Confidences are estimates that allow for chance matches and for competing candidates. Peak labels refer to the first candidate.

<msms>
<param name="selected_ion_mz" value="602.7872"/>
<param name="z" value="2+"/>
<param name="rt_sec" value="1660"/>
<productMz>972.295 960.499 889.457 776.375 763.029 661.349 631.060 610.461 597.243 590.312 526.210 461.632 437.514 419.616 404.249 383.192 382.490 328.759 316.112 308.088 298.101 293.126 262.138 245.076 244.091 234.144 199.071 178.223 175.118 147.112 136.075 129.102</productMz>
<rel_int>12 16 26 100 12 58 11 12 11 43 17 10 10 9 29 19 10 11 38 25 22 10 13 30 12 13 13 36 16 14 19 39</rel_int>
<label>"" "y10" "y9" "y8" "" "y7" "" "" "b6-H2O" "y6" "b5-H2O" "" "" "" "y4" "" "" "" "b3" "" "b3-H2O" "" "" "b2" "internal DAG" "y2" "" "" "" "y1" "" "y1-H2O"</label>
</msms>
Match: EDALDAGEGLSK, firm
Cleavages seen: 8 of 11
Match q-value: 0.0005
Species: Mycolicibacterium smegmatis
Residues the ladder does not order: E1-D2, G7-E8, G9-L10

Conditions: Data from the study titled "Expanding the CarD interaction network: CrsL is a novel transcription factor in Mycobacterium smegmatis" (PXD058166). The biological material was derived from Mycolicibacterium smegmatis. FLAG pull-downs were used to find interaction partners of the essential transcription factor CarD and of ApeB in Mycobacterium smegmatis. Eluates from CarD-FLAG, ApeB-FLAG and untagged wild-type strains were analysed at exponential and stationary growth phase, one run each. Sample conditions: material: cells; genotype: CarD-FLAG; treatment: anhydrotetracycline induction; dose: 1 ng/mL anhydrotetracycline; time: stationary phase (24 h); medium: Middlebrook 7H9 with 0.2% glycerol and 0.05% Tween 80; extract: anti-FLAG immunoprecipitation eluate. The proteins underwent trypsin digestion. Measured on Orbitrap Fusion Lumos (HCD).